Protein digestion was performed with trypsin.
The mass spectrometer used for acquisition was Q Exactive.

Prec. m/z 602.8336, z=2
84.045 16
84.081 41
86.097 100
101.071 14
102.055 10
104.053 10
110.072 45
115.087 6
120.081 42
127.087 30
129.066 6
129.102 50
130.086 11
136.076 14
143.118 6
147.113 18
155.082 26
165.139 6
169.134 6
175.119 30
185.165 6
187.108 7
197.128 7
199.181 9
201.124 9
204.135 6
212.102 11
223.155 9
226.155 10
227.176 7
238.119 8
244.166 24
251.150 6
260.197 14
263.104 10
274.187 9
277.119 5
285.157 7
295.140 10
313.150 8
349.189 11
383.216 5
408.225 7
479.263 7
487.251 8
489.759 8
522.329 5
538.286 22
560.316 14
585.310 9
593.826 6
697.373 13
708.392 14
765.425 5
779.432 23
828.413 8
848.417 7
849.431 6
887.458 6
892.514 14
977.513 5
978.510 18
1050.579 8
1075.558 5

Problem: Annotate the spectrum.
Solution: 84.05 immonium E-H2O; 84.08 immonium K-NH3; 86.10 immonium L/I; 102.06 immonium E; 127.09 a2+; 129.10 y1-H2O+; 130.09 y1-NH3+; 136.08 immonium Y; 147.11 y1+; 155.08 b2+; 212.10 b3+; 260.20 y2+; 285.16 a4+; 295.14 b4-H2O+; 313.15 b4+; 408.23 b5-H2O+; 479.26 b6-H2O+; 522.33 y4+; 593.83 precursor-H2O++; 708.39 y6+; 779.43 y7+; 892.51 y8+; 1050.58 y10+

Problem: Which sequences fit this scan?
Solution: GPGTLAGEYVLK
Probability correct: 0.99

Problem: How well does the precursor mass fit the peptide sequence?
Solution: By calculation the m/z is 602.8322, which means an error of +2.2 ppm.

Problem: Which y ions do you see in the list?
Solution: y1, y2, y4, y6, y7, y8 and y10.

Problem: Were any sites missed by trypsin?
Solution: No missed sites.